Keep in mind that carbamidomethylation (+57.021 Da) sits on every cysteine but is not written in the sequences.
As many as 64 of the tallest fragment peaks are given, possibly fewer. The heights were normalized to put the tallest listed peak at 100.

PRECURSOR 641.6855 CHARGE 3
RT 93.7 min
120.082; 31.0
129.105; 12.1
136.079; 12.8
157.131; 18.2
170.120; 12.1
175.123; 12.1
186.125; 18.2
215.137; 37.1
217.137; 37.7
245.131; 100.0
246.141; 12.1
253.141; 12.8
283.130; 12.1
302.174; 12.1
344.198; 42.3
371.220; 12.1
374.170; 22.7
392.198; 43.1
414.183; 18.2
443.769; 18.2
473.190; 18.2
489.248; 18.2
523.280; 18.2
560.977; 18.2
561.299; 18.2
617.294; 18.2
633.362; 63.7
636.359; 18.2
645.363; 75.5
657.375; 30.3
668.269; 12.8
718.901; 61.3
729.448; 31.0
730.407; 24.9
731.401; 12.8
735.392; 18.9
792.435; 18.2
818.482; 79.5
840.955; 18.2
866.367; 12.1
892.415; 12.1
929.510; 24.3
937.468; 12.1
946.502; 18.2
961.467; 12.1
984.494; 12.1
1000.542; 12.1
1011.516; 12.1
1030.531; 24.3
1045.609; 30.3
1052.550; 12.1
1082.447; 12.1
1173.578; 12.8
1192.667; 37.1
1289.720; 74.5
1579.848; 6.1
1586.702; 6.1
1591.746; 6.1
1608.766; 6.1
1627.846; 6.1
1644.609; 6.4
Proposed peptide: ELPFFPFVQGKPFELK (almost certain, 99%)
Elemental formula: C97H139N19O22 | Precursor mass error: +0.2 ppm | Intensity explained: 53% | Cleavages seen: 8 of 15 | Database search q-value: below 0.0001 | Source protein: Galectin (lgals3b, A0A8C2CKZ7) | Taxon: Cyprinus carpio | Observed mass: 1922.035 Da | Order taken from the database: E1-L2, V8-Q9, G10-K11, P12-K16
Assignments:
120.082; 31.0 (immonium F)
129.105; 12.1 (unknown)
136.079; 12.8 (unknown)
157.131; 18.2 (unknown)
170.120; 12.1 (unknown)
175.123; 12.1 (unknown)
186.125; 18.2 (unknown)
215.137; 37.1 (a2)
217.137; 37.7 (unknown)
245.131; 100.0 (unknown)
246.141; 12.1 (unknown)
253.141; 12.8 (unknown)
283.130; 12.1 (unknown)
302.174; 12.1 (unknown)
344.198; 42.3 (internal PFV)
371.220; 12.1 (unknown)
374.170; 22.7 (internal PFE)
392.198; 43.1 (internal PFF)
414.183; 18.2 (unknown)
443.769; 18.2 (unknown)
473.190; 18.2 (unknown)
489.248; 18.2 (internal PFFP)
523.280; 18.2 (unknown)
560.977; 18.2 (y14^3)
561.299; 18.2 (unknown)
617.294; 18.2 (unknown)
633.362; 63.7 (y5)
636.359; 18.2 (y11-18^2)
645.363; 75.5 (y11^2)
657.375; 30.3 (internal PFVQGK)
668.269; 12.8 (unknown)
718.901; 61.3 (y12^2)
729.448; 31.0 (unknown)
730.407; 24.9 (unknown)
731.401; 12.8 (unknown)
735.392; 18.9 (internal PFFPFV)
792.435; 18.2 (y13^2)
818.482; 79.5 (y7)
840.955; 18.2 (y14^2)
866.367; 12.1 (unknown)
892.415; 12.1 (unknown)
929.510; 24.3 (y8-17)
937.468; 12.1 (unknown)
946.502; 18.2 (unknown)
961.467; 12.1 (unknown)
984.494; 12.1 (unknown)
1000.542; 12.1 (unknown)
1011.516; 12.1 (unknown)
1030.531; 24.3 (unknown)
1045.609; 30.3 (y9)
1052.550; 12.1 (unknown)
1082.447; 12.1 (unknown)
1173.578; 12.8 (unknown)
1192.667; 37.1 (y10)
1289.720; 74.5 (y11)
1579.848; 6.1 (unknown)
1586.702; 6.1 (unknown)
1591.746; 6.1 (unknown)
1608.766; 6.1 (unknown)
1627.846; 6.1 (unknown)
1644.609; 6.4 (unknown)

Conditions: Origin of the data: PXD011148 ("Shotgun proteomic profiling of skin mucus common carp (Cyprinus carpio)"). The sample was prepared from Cyprinus carpio. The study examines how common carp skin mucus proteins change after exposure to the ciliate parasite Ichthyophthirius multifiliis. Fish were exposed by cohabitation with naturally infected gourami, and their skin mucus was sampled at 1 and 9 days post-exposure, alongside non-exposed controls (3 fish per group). Sample details: material: skin mucus; treatment: Ichthyophthirius multifiliis exposure by cohabitation; time: 1 day post-exposure; group: exposed 1 day. Protease used: trypsin. Spectrometer: TripleTOF 5600.